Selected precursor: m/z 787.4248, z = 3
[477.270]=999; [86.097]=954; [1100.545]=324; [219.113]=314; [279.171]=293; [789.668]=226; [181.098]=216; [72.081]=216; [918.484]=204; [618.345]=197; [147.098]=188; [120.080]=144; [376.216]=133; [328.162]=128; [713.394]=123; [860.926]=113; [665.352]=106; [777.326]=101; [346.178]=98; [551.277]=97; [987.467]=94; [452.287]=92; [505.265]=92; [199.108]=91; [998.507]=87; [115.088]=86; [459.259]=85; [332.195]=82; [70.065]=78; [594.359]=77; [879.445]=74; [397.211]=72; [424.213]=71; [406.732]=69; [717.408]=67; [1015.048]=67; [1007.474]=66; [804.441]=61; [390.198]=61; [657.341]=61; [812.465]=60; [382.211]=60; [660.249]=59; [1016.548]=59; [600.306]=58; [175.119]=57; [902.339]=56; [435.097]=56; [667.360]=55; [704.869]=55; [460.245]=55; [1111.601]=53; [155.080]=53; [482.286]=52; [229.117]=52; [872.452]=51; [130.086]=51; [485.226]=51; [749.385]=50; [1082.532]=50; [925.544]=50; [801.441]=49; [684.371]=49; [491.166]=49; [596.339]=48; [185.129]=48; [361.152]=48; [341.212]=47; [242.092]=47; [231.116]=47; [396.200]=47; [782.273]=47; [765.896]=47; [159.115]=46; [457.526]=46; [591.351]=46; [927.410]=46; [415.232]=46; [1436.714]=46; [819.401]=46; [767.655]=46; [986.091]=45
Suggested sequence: FALPAVNVISTDTINSVLESAAK
Est. probability: 0.99
Mods: none; Molecular formula: C105H174N26O35; Calculated mass: 2359.2635 Da; Cleavages seen: 11 of 22; Source protein: Fructose-bisphosphate aldolase (fbaA, G4T0J9); Protein's organism: Methylotuvimicrobium alcaliphilum; Neutral mass: 2359.253 Da; Stretches of unproven order: F1-A2, P4-N7, S10-I14, S20-K23
Fragment matches: immonium P (70.065) | immonium V (72.081) | immonium L/I (86.097) | immonium F (120.080) | y1-NH3 (130.086) | b2 (219.113) | b3 (332.195) | y4 (376.216) | y5 (505.265) | internal PAVNVI (594.359) | y6 (618.345) | b7 (713.394) | y7 (717.408) | y15-H2O++ (765.896) | y8 (804.441) | b8 (812.465) | y17-H2O++ (872.452) | y9 (918.484) | b9 (925.544) | y20++ (1015.048)

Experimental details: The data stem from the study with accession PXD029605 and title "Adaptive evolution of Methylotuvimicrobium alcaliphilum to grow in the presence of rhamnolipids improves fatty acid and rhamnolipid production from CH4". Organism of origin: Methylotuvimicrobium alcaliphilum 20Z. Conditions of this sample: material: cells; medium: Pi medium with methane. Cleavage enzyme: trypsin. Acquisition was done on 6550 iFunnel Q-TOF LC/MS.